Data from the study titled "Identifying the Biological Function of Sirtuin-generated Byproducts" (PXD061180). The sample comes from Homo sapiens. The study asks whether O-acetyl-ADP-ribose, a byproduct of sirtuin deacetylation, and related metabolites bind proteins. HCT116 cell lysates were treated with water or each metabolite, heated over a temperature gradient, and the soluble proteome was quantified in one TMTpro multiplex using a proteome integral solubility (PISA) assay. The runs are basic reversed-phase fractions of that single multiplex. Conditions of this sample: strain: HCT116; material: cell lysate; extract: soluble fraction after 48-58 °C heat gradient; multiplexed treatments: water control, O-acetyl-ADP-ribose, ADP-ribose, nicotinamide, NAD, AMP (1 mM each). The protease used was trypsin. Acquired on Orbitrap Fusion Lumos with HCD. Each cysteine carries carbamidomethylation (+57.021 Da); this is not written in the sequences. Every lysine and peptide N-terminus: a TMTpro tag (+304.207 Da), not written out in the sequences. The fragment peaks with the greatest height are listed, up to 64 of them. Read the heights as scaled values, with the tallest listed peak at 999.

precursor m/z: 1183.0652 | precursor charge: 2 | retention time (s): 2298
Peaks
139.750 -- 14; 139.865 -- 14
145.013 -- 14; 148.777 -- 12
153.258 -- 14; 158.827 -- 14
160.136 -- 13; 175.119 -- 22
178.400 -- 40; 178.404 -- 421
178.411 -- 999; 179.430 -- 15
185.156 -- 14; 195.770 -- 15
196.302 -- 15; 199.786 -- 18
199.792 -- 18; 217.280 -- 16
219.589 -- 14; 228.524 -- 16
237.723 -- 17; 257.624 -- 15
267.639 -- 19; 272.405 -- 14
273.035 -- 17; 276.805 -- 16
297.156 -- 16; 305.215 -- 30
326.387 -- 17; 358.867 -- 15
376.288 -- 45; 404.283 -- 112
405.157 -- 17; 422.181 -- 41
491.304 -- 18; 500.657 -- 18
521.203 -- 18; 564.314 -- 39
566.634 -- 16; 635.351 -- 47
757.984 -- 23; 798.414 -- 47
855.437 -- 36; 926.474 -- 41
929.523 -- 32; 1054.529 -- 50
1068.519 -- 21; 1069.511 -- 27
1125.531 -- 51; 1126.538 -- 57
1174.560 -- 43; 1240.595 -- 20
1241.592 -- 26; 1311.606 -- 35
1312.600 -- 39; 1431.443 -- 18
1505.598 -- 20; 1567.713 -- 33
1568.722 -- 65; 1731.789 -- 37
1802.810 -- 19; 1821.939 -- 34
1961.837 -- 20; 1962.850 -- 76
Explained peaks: y(1) = 175.119, y(3) = 422.181, y(9) = 1068.519, y(10) = 1125.531, y(12) = 1311.606, y(15) = 1567.713, y(18) = 1961.837, b(1) = 404.283, b(2) = 564.314, b(3) = 635.351, b(4) = 798.414, b(5) = 855.437, b(6) = 926.474, b(7) = 1054.529, b(9) = 1240.595, b(14) = 1731.789, y(3)-NH3 = 405.157, a(1) = 376.288, parent-NH3++ = 1174.560, intact tag = 305.215, y(10) 13C = 1126.538, b(9) 13C = 1241.592, y(12) 13C = 1312.600
Peptide call: VCAYGAQGEGPYSSLVSCR
Chance of being right: 99%
Formula: C94[13C]7H158N26[15N]2O33S2
Explained intensity: 29%
Bonds covered: 12 of 18
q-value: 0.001
Protein match: Integrin beta-4 (ITGB4, P16144)
Residues: 1196-1214
Species: Homo sapiens
Order not shown by the fragments: G8-E9, P11-S14, L15-V16, S17-C18